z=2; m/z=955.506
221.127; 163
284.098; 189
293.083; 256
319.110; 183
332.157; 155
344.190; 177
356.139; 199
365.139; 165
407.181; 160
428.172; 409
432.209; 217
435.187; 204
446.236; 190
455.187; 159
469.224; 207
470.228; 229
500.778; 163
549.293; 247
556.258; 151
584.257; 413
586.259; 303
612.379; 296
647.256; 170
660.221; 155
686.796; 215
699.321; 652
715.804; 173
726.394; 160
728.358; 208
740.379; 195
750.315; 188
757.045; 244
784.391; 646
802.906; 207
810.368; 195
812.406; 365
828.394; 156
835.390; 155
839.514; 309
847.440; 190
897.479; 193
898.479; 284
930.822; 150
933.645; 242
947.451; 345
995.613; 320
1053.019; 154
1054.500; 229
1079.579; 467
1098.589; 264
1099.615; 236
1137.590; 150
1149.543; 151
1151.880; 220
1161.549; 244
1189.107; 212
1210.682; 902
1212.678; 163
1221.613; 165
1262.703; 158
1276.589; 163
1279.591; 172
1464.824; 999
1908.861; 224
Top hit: GDSSVPVWSGVNIAGVPLR [0.35]; or RGNEDIVITVIPEEIDP isolated at M+1 [0.30]; or other [0.35]
Observed mass: 1908.997 Da
Marked peaks for the first candidate: {"b5-H2O": 428.17, "y6": 612.38, "b8-H2O": 810.37, "b8": 828.39, "y8": 839.51, "y10": 995.61, "y14": 1464.82}

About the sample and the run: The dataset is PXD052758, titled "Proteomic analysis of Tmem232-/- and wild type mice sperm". Species sampled: Mus musculus. Enzymatic digestion was performed using trypsin. Spectra were acquired on timsTOF Pro. These are deconvoluted peaks, so an ion of higher charge, the precursor included, can appear at its 1+ m/z.